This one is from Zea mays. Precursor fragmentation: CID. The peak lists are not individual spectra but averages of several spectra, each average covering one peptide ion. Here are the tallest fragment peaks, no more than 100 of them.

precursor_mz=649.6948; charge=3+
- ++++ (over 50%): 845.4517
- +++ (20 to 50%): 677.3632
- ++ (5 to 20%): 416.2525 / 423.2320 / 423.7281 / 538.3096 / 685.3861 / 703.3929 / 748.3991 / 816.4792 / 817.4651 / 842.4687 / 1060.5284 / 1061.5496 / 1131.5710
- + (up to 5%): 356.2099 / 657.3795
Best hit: LELFSLIASQPAFNQLR, confident, 99%
Mods: none; Formula: C90H143N23O25; Bonds covered: 8 of 16
Fragment annotation: 416.2525: y3 | 677.3632: y5 | 748.3991: y6 | 845.4517: y7 | 423.2320: y7++ | 1060.5284: y9 | 1131.5710: y10 | 356.2099: b3 | 703.3929: b6 | 816.4792: b7 | 685.3861: b6-H2O | 423.7281: y7++ isotope | 1061.5496: y9 isotope